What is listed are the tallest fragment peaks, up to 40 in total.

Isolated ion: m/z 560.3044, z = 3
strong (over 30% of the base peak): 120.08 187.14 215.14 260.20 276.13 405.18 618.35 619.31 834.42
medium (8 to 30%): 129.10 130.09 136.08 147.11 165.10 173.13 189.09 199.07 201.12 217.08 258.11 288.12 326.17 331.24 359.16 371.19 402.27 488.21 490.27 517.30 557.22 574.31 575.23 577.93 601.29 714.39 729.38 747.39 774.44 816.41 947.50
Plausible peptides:
- TIFQEIISETDAAIK, 0.99
Mods: none | Explained intensity: 89%
Peak assignments: imm. F at 120.08; y1-H2O at 129.10; y1-NH3 at 130.09; y1 at 147.11; internal IS-CO at 173.13; a2 at 187.14; internal SE-CO at 189.09; internal SE-H2O at 199.07; internal IS at 201.12; b2 at 215.14; internal SE at 217.08; internal QE at 258.11; y2 at 260.20; internal FQ at 276.13; internal TDA at 288.12; y3 at 331.24; internal TDAA at 359.16; internal QEI at 371.19; y4 at 402.27; internal FQE at 405.18; b4 at 490.27; y5 at 517.30; b5-H2O at 601.29; y6 at 618.35; b5 at 619.31; b6-H2O at 714.39; y7-H2O at 729.38; y7 at 747.39; y8-H2O at 816.41; y8 at 834.42; y9 at 947.50

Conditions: Cleavage enzyme: trypsin. Fragmentation was carried out by HCD.